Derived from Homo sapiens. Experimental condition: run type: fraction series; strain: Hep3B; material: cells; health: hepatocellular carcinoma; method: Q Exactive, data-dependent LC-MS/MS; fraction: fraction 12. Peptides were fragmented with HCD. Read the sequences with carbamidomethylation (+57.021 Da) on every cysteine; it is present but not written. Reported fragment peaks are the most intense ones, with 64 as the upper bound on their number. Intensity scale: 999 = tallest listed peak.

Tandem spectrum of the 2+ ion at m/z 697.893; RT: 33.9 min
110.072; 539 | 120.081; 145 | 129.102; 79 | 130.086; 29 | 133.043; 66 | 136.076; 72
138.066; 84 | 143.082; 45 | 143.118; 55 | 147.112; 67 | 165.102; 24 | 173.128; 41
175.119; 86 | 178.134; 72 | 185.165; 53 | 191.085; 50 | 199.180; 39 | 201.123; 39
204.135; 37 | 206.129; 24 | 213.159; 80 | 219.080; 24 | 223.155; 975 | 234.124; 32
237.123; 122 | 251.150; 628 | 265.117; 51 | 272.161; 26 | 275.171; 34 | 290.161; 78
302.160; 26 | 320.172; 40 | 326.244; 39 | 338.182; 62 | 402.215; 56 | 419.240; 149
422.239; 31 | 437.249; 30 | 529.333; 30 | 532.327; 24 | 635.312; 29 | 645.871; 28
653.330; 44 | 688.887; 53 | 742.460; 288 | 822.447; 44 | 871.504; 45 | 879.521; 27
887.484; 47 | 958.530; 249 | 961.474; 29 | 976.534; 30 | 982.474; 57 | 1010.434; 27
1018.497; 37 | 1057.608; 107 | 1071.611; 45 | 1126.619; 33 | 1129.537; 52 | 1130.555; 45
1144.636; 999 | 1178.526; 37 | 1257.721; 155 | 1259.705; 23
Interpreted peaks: imm(H) at 110.072; imm(F) at 120.081; IS-CO internal at 173.128; y1 at 175.119; IS internal at 201.123; a2 at 223.155; b2 at 251.150; b3-H2O at 320.172; b3 at 338.182; y3-NH3 at 402.215; y3 at 419.240; b4 at 437.249; y4 at 532.327; b6-H2O at 635.312; b6 at 653.330; precursor-H2O 2+ at 688.887; y6 at 742.460; y7 at 871.504; y8 at 958.530; b9 at 976.534; y9 at 1057.608; y10-H2O at 1126.619; y10 at 1144.636; y11 at 1257.721
Hits:
1) HISVSEPIIPFR - 99%
Modifications: none
Calculated mass: 1393.7718 Da
Share of listed intensity explained: 72%
Cleavages seen: 9 of 11
Protein match: Elongation factor-like GTPase 1 (EFL1, Q7Z2Z2)
Species: Homo sapiens
Order taken from the database: P7-I8, P10-F11